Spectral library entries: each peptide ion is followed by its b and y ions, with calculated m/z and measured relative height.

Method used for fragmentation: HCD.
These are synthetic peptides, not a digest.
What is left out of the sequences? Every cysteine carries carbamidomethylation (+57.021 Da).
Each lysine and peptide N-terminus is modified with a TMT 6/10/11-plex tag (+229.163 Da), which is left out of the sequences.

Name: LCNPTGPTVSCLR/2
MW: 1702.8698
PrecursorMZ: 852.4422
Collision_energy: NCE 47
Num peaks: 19
175.119 96 y1
288.203 20 y2
343.254 100 b1
448.234 11 y3
503.285 60 b2
535.266 20 y4
617.328 68 b3
634.334 9 y5
714.381 8 b4
735.382 2 y6
815.428 17 b5
832.435 7 y7
872.450 18 b6
889.456 10 y8
990.504 3 y9
1070.550 4 b8
1087.556 10 y10
1201.599 1 y11
1361.630 1 y12

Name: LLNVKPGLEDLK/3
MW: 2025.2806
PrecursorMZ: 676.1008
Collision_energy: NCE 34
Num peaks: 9
343.254 17 b1
456.338 17 b2
489.360 50 y2
513.857 100 b5²⁺
679.426 17 y8²⁺
769.471 67 b10²⁺
785.982 17 y10²⁺
842.524 33 y11²⁺
1000.588 50 y7

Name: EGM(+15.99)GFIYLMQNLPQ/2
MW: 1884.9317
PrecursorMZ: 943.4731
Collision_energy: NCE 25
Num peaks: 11
147.076 4 y1
244.129 100 y2
357.213 7 y3
767.360 3 b5
880.444 13 b6
1043.507 14 b7
1156.591 16 b8
1287.631 14 b9
1415.690 6 b10
1529.733 11 b11
1642.817 28 b12

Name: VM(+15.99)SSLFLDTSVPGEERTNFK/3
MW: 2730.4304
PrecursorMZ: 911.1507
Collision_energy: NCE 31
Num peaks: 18
329.239 65 b1
376.276 44 y1
447.772 24 y5²⁺
476.274 11 b2
523.344 17 y2
563.306 6 b3
605.325 3 y8²⁺
637.387 15 y3
650.338 17 b4
653.851 85 y9²⁺
703.385 17 y10²⁺
738.435 21 y4
746.901 17 y11²⁺
763.422 38 b5
797.425 100 y12²⁺
854.939 17 y13²⁺
894.536 8 y5
910.491 29 b6

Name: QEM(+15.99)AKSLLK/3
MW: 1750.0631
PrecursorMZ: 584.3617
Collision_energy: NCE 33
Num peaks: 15
358.229 66 b1
376.276 100 y1
487.271 51 b2
489.360 67 y2
523.871 27 y5²⁺
531.805 35 b5²⁺
559.389 74 y6²⁺
575.321 41 b6²⁺
602.444 30 y3
631.863 27 b7²⁺
632.907 30 y7²⁺
634.307 10 b3
688.405 27 b8²⁺
689.476 47 y4
697.428 41 y8²⁺

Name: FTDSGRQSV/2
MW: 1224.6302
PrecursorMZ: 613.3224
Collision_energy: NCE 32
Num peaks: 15
118.086 3 y1
205.118 10 y2
333.177 3 y3
377.239 16 b1
447.238 37 b6²⁺
478.286 6 b2
511.267 10 b7²⁺
554.783 15 b8²⁺
593.313 98 b3
633.331 100 y6
680.345 7 b4
737.367 6 b5
748.358 5 y7
849.406 14 y8
893.468 2 b6

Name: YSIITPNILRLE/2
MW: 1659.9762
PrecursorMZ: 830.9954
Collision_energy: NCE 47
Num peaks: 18
148.060 3 y1
261.145 7 y2
393.234 52 b1
417.246 8 y3
480.266 100 b2
530.330 9 y4
591.366 1 y10²⁺
593.350 85 b3
643.414 5 y5
706.434 61 b4
757.457 3 y6
807.481 46 b5
854.509 19 y7
955.557 6 y8
1018.577 16 b7
1068.641 7 y9
1181.725 4 y10
1268.757 8 y11

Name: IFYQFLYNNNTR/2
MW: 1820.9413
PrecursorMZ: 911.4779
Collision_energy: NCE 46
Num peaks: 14
175.119 47 y1
276.167 14 y2
343.254 100 b1
390.210 9 y3
490.323 76 b2
504.252 9 y4
618.295 7 y5
653.386 44 b3
781.445 55 b4
894.443 5 y7
928.513 20 b5
1169.570 2 y9
1332.633 2 y10
1479.702 1 y11

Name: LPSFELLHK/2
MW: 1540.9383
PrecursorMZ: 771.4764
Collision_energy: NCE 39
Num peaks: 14
343.254 100 b1
376.276 74 y1
513.335 81 y2
527.339 6 b3
600.353 13 y8²⁺
626.419 29 y3
739.503 16 y4
803.450 24 b5
868.545 5 y5
916.534 20 b6
1015.614 4 y6
1029.618 17 b7
1102.646 5 y7
1199.699 51 y8

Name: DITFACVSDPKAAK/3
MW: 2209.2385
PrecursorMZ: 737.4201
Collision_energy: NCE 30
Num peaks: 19
345.197 5 b1
376.276 2 y1
447.313 1 y2
458.281 3 b2
486.834 100 y5²⁺
518.350 2 y3
544.347 1 y6²⁺
559.329 3 b3
587.863 1 y7²⁺
706.397 2 b4
717.413 1 y9²⁺
752.932 1 y10²⁺
777.434 3 b5
826.466 1 y11²⁺
876.990 1 y12²⁺
937.465 2 b6
972.661 2 y5
1036.533 1 b7
1238.592 12 b9

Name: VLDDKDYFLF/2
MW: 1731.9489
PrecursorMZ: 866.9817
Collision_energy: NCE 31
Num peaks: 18
166.086 2 y1
279.170 2 y2
329.239 21 b1
442.323 10 b2
515.321 5 b5²⁺
557.350 30 b3
572.834 96 b6²⁺
654.366 44 b7²⁺
672.377 30 b4
727.900 100 b8²⁺
784.442 87 b9²⁺
1061.587 21 y6
1144.661 4 b6
1176.614 18 y7
1291.641 9 y8
1307.725 3 b7
1404.725 16 y9
1454.793 2 b8